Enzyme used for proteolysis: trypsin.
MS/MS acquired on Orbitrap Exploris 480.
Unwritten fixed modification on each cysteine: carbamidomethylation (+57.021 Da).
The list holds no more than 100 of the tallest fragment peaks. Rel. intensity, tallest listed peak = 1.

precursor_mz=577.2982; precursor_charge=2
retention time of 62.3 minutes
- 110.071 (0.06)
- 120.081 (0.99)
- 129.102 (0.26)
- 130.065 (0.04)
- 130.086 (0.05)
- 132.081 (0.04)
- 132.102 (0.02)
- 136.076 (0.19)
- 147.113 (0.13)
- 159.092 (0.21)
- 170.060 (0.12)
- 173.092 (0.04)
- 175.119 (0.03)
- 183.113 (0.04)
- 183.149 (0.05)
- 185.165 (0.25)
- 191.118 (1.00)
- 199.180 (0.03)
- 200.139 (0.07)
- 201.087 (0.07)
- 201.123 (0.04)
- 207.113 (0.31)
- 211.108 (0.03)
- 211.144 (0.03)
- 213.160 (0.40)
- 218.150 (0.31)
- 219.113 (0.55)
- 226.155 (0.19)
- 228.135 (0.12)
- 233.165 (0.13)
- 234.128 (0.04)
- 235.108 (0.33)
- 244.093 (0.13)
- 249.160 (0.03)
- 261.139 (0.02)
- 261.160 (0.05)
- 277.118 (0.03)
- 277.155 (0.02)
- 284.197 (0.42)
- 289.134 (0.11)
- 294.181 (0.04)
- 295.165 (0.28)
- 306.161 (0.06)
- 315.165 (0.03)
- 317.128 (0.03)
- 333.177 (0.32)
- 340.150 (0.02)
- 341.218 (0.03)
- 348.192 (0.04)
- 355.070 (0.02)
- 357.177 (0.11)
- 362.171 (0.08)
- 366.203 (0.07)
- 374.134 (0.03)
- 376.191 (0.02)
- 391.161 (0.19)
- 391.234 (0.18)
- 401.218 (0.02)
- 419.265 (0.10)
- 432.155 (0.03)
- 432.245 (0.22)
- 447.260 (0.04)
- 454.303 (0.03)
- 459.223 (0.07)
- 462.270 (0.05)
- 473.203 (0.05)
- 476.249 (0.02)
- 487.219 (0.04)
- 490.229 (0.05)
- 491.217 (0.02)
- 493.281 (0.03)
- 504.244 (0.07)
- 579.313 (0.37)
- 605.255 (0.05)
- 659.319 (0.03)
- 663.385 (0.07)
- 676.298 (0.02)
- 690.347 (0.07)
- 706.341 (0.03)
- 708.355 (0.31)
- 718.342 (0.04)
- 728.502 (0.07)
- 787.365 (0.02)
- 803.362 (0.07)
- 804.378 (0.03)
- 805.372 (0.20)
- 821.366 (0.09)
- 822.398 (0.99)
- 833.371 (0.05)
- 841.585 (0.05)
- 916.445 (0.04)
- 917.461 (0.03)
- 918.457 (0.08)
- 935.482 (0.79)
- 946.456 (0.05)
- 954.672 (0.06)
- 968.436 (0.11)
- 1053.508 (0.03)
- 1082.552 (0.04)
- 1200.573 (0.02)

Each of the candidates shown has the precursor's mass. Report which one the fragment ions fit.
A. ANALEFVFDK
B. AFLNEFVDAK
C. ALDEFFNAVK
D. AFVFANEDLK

Candidate B. Looking at matched b and y ions, we get 2 for A, 10 for B, 2 for C and 4 for D.

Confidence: 99%
Peak assignments: 120.081 is immonium F, 129.102 is y1-18, 130.086 is y1-17, 147.113 is y1, 191.118 is a2, 200.139 is y2-18, 201.123 is y2-17, 218.150 is y2, 219.113 is b2, 228.135 is LN internal, 233.165 is FL-28 internal, 244.093 is NE internal, 261.160 is FL internal, 277.118 is EF internal, 315.165 is y3-18, 333.177 is y3, 357.177 is LNE internal, 362.171 is FVD internal, 391.161 is NEF internal, 432.245 is y4, 490.229 is NEFV internal, 491.217 is EFVD internal, 504.244 is FLNE internal, 579.313 is y5, 690.347 is y6-18, 708.355 is y6, 805.372 is y7-17, 822.398 is y7, 918.457 is y8-17, 935.482 is y8, 1082.552 is y9